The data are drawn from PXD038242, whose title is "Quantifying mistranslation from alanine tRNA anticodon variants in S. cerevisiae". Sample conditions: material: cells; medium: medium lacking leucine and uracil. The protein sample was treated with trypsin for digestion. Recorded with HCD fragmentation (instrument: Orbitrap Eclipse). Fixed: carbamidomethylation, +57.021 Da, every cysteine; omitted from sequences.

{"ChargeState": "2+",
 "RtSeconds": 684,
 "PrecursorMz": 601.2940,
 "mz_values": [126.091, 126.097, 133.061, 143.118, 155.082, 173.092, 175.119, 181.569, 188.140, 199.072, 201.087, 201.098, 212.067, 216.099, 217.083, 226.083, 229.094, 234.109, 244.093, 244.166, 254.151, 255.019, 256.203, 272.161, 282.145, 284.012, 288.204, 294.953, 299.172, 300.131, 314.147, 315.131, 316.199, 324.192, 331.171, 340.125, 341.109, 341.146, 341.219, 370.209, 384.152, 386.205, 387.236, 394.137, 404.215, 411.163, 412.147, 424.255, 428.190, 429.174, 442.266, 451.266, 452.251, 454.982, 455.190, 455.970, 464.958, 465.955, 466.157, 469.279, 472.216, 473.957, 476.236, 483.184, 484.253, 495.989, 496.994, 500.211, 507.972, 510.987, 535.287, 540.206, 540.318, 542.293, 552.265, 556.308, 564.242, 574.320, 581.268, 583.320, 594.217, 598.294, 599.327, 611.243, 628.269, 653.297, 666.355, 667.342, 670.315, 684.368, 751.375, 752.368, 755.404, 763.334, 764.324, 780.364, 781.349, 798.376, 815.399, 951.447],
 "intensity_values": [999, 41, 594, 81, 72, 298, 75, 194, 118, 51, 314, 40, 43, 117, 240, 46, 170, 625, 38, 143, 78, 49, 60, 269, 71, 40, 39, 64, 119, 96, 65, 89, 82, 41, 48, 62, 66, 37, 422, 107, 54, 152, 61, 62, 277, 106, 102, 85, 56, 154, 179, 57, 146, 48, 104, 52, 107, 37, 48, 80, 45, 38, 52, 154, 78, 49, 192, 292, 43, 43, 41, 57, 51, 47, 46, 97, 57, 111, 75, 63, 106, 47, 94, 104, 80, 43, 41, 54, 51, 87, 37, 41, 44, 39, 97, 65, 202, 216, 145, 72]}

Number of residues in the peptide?
10 residues in total.

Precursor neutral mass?
Evaluating 2 × (m/z − 1.00728) gives 1200.573 Da.

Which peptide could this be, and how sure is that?
AENNAQK(ac)K(ac)TN (confidence 0.90)

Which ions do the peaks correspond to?
ion	m/z
imm. K(ac)-NH3	126.09
y1	133.06
imm. K(ac)	143.12
a2	173.09
b2	201.09
int NN-CO	201.10
y2-H2O	216.10
y2-NH3	217.08
int EN-H2O	226.08
int NN	229.09
y2	234.11
int EN	244.09
int K(ac)T-CO	244.17
int K(ac)T-H2O	254.15
int K(ac)T	272.16
int QK(ac)	299.17
int NNA	300.13
int NAQ	314.15
b3	315.13
int K(ac)K(ac)	341.22
int AQK(ac)	370.21
y3-H2O	386.21
y3	404.22
b4-H2O	411.16
b4-NH3	412.15
int K(ac)K(ac)T-H2O	424.26
int NNAQ	428.19
b4	429.17
int K(ac)K(ac)T	442.27
int QK(ac)K(ac)	469.28
a5	472.22
b8-NH3²⁺	476.24
b5-NH3	483.18
int NAQK(ac)	484.25
b5	500.21
int AQK(ac)K(ac)	540.32
y4-H2O	556.31
y4	574.32
b6-NH3	611.24
b6	628.27
y5-H2O	684.37
y6-H2O	755.40
b7-H2O	780.36
b7-NH3	781.35
b7	798.38
b8-NH3	951.45